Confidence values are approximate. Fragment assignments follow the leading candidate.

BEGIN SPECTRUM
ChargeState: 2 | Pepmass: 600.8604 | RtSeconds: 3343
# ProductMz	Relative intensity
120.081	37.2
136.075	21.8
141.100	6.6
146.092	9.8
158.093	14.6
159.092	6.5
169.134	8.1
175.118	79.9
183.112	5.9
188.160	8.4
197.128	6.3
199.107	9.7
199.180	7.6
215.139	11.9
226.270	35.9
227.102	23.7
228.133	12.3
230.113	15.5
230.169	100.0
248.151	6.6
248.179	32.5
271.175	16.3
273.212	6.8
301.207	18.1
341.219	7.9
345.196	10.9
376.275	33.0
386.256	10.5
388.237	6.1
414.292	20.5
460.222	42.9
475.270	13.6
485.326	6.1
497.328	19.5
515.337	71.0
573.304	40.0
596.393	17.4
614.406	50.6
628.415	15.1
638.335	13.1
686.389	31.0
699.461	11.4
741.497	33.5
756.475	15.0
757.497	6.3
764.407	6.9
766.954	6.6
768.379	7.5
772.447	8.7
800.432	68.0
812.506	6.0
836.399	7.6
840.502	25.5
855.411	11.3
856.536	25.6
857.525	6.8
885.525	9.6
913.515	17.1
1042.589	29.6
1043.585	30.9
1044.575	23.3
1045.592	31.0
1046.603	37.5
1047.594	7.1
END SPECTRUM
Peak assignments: 175.118 (y1 +R) | 628.415 (y5) | 741.497 (y6 +L) | 345.196 (b1 +[TMT6plex]-D) | 460.222 (b2 +D) | 573.304 (b3 +L) | 686.389 (b4 +L) | 800.432 (b5 +N) | 913.515 (b6 +L) | 158.093 (y1-NH3) | 271.175 (y2-NH3) | 885.525 (a6) | 341.219 (internal LLN) | 230.169 (intact tag)
Match: [TMT6plex]-DDLLNLLR (confident, 99%)
Elemental formula: C50[13C]4H94N13[15N]O16
Monoisotopic mass: 1199.7077 Da
Matched intensity: 36%
Protein's organism: Homo sapiens
Order not fixed by the main ion series: none

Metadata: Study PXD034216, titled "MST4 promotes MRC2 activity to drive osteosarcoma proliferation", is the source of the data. Material from Homo sapiens was analysed. Cell pellets lysed in SDT buffer, FASP trypsin digestion, TMT 6-plex labelling, high-pH reverse-phase fractionation, nanoLC C18 separation, Orbitrap data-dependent top10 HCD acquisition in positive mode. Conditions of this sample: strain: SaOS-2; material: osteosarcoma cells; tmt mix: MST4 overexpression and empty vector control, three replicates each. Enzyme used for proteolysis: trypsin. For these measurements the instrument was Orbitrap Fusion and fragmentation was done by HCD.